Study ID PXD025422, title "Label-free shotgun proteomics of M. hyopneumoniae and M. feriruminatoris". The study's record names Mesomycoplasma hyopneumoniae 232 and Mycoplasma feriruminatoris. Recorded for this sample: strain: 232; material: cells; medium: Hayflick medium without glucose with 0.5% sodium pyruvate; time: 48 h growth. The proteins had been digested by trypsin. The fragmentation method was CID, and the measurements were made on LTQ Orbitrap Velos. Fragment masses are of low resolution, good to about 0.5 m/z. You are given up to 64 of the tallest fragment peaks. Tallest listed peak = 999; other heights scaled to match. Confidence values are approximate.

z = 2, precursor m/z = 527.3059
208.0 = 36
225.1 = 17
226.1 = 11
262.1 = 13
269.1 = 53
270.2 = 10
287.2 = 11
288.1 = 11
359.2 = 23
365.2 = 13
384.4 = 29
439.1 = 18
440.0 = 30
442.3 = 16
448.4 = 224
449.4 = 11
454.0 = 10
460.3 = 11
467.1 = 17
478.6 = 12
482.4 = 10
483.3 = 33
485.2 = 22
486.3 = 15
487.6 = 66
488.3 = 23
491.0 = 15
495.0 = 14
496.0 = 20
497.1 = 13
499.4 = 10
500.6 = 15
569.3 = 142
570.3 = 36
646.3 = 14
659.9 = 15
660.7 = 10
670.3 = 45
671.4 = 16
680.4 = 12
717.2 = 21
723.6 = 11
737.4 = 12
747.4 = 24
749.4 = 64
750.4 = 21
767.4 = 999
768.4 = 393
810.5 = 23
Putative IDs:
* GTKPTPISPR (prob. 0.99)
Modified residues: none
Formula: C46H80N14O14
Error: -0.6 ppm
Backbone bonds with an ion: 5 of 9
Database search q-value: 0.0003
Protein match: Transcription termination/antitermination protein NusG (nusG, Q5ZZQ0)
Position in protein: 99-108
Protein's organism: Mesomycoplasma hyopneumoniae
Fragment ions:
359.2  y3
569.3  y5
670.3  y6
767.4  y7
448.4  y8^2
485.2  b5
749.4  y7-H2O
269.1  b3-H2O
570.3  y5 iso1
671.4  y6 iso1
768.4  y7 iso1